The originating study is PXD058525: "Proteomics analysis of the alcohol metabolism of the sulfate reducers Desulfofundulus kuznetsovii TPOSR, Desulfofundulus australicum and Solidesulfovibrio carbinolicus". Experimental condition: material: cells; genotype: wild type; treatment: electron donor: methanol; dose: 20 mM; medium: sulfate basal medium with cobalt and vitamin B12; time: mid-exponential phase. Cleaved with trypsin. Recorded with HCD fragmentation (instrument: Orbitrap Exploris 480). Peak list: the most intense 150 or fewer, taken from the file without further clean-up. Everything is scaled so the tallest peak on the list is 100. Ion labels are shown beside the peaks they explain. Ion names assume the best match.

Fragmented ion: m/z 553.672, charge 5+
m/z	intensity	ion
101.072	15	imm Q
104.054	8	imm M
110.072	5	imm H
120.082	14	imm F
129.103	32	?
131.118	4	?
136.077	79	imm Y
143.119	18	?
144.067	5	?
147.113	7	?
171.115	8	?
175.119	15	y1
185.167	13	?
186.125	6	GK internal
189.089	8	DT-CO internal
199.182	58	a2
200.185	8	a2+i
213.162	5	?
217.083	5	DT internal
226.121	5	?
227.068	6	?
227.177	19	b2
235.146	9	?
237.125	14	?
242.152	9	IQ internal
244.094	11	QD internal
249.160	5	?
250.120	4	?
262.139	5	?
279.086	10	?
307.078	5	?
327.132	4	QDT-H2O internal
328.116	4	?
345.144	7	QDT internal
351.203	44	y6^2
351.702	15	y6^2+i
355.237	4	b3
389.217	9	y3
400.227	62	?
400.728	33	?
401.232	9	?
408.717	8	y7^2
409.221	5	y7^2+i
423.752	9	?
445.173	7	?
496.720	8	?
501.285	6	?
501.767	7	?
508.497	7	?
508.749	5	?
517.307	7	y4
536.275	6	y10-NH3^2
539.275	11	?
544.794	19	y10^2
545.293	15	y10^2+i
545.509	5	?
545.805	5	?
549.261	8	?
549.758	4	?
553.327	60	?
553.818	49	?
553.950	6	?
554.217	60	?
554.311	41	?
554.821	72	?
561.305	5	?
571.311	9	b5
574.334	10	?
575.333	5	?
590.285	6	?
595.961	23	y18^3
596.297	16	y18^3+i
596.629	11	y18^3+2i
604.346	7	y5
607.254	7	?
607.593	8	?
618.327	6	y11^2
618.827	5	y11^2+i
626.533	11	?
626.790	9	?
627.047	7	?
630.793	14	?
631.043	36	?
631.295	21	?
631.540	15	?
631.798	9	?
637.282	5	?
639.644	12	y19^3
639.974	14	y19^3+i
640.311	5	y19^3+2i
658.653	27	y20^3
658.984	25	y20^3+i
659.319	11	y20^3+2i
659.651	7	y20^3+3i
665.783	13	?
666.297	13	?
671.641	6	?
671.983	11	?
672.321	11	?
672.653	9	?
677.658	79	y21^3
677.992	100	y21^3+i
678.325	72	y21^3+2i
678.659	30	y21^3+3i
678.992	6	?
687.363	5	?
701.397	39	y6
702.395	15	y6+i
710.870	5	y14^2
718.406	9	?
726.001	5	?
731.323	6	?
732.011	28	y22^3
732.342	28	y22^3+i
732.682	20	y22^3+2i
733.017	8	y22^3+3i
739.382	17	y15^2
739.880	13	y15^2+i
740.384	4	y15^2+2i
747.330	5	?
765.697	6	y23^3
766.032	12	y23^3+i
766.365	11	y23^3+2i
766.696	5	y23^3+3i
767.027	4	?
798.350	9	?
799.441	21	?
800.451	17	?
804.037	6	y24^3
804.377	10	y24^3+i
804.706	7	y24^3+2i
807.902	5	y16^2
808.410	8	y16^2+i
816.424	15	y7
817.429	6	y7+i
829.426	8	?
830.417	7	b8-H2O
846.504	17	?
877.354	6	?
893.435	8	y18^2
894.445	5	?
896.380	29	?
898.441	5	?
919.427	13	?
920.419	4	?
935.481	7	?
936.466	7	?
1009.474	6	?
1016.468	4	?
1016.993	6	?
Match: IIQDTYGGMGNHGGGAFSGKDPSKVDR, probability 99%
Chemical formula: C117H182N36O40S
Explained intensity: 52%
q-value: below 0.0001
From protein: S-adenosylmethionine synthase (metK, A0A4P6HGM5)
Measured neutral mass: 2763.324 Da